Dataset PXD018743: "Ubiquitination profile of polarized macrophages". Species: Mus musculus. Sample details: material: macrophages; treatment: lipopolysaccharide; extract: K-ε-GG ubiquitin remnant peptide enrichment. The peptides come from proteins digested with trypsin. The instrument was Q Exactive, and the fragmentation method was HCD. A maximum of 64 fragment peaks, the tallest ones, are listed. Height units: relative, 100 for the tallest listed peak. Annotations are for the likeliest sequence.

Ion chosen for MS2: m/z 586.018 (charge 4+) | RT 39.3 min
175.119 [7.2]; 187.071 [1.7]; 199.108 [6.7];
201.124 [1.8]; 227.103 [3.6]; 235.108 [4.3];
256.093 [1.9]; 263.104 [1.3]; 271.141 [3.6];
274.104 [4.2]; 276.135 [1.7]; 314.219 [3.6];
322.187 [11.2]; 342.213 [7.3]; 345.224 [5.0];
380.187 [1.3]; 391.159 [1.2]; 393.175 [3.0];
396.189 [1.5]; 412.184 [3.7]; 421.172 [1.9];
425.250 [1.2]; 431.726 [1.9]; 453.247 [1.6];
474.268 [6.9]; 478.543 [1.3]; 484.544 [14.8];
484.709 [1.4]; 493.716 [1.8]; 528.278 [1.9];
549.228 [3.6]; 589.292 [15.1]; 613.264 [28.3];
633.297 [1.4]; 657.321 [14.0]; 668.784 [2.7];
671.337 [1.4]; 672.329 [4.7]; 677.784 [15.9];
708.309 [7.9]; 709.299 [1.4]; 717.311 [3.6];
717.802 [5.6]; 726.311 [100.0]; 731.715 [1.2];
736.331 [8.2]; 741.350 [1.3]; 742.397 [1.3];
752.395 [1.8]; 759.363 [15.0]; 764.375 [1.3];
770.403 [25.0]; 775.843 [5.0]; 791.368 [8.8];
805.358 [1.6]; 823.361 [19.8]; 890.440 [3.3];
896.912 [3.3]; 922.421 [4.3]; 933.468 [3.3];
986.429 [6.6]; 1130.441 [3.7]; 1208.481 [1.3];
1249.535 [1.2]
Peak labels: y1 at 175.119; y2 at 322.187; y5 at 708.309; y10^2 at 613.264; y11^2 at 677.784; y12^2 at 726.311; y12^3 at 484.544; y13^2 at 775.843; y14^2 at 896.912; b3 at 274.104; b4 at 421.172; b5 at 549.228; b6 at 791.368; b6^2 at 396.189; b7 at 890.440; y10-NH3 at 1208.481; y11-H2O^2 at 668.784; y12-H2O^2 at 717.311; y12-NH3^2 at 717.802; b3-H2O at 256.093; a4 at 393.175; EG internal at 187.071; PE-CO internal at 199.108; PE internal at 227.103; DF-CO internal at 235.108; DF internal at 263.104; FQ internal at 276.135; K[GG]V-CO internal at 314.219; K[GG]V internal at 342.213; DFQ internal at 391.159; DFQK[GG] internal at 633.297
Suggested sequence: ASDFQK[GG]VPEGGC[Carbamidomethyl]SRPC[Carbamidomethyl]EFR (99%)
PTMs: a diglycine remnant of ubiquitin on K6, carbamidomethylation on C12 and carbamidomethylation on C16
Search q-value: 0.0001
Residues the ladder does not order: A1-D3, G10-R14, P15-E17